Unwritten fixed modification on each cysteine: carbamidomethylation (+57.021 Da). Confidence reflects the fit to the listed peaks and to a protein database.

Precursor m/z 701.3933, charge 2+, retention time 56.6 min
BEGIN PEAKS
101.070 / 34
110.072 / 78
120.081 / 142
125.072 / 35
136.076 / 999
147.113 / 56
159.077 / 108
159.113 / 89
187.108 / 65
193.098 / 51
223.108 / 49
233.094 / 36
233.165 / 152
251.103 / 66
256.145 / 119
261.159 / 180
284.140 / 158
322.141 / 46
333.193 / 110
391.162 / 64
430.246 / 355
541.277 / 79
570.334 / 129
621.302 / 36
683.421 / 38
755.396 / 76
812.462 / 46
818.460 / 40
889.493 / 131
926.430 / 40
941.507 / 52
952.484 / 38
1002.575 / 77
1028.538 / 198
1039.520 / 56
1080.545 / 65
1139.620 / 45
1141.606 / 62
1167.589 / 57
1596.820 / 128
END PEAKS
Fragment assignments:
* 570.33 = y5
* 683.42 = y6 +L
* 812.46 = y7 +E
* 941.51 = y8 +E
* 1028.54 = y9 +S
* 1141.61 = y10 +I
* 261.16 = b2 +LF
* 233.17 = a2
* 120.08 = Imm-F
Candidate sequences:
1. LFISEELPNIAR (prob. 99%)
Modifications: none | Calculated mass: 1400.7664 Da | Mass error: +4.1 ppm | Intensity explained: 23% | Backbone bonds with an ion: 6 of 11 | Order not shown by the fragments: L1-F2, P8-R12
Likely co-fragmented peptide: TGYSVSPDGTHIAFLQPWK [z=3] - y1 147.11, b2 159.08, b3 322.14, y2 333.19, y3 430.25, y6 818.46, y7 889.49, y8 1002.58, y14 1596.82

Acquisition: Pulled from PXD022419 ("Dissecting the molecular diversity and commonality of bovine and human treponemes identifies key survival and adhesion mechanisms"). Sample conditions: organism: Treponema pedis; material: cell pellet. Protein cleavage by trypsin. Run on Q Exactive.